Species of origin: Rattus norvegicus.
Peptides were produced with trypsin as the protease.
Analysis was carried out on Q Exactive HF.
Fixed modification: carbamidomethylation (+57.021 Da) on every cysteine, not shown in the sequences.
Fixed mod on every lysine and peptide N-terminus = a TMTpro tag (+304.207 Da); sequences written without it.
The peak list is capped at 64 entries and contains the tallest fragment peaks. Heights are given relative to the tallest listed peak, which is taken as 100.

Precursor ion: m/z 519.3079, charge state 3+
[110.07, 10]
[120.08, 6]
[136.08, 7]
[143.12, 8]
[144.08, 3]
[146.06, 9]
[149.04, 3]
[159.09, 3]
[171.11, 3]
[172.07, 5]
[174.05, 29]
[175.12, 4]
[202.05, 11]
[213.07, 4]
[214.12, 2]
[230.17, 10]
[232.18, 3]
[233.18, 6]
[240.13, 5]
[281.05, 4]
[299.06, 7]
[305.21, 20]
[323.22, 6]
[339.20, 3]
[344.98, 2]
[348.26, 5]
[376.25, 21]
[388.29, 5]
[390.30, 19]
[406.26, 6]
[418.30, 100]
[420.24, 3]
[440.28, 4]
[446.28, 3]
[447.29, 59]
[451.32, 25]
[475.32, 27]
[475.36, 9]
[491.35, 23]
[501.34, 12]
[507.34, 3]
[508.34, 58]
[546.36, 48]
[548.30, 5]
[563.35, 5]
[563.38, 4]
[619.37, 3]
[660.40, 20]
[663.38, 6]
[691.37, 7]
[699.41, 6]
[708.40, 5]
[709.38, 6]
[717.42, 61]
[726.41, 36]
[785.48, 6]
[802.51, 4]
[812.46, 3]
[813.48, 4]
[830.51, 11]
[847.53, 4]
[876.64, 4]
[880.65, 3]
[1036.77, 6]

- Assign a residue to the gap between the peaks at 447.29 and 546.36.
  Gap 99.07: valine (V), residue mass 99.07.

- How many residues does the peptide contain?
  9 residues long.

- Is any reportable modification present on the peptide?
  Yes, the following: dioxidation on W7.

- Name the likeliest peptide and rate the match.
  AAVNGLW[Dioxidation]GK [very likely, 90%]

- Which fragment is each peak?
  451.32 (y1), 508.34 (y2), 726.41 (y3), 376.25 (b1), 447.29 (b2), 546.36 (b3), 660.40 (b4), 717.42 (b5), 830.51 (b6), 708.40 (y3-18), 709.38 (y3-17), 699.41 (b5-18), 813.48 (b6-17), 348.26 (a1), 802.51 (a6), 143.12 (internal-AV-28), 144.08 (internal-NG-28), 171.11 (internal-AV), 172.07 (internal-NG), 214.12 (internal-VN), 159.09 (imm(W)), 305.21 (whole tag)

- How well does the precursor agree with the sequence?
  Theoretical m/z 519.3078; mass error +0.2 ppm.

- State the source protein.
  Hemoglobin subunit beta-1 (Hbb, P02091), residues 10 to 18; number of other genes with the same peptide: 1.

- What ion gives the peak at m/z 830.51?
  The identity of the m/z 830.51 peak is b6: the first 6 residues (AAVNGL), charge 1+.

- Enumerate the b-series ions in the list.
  b1, b2, b3, b4, b5 and b6.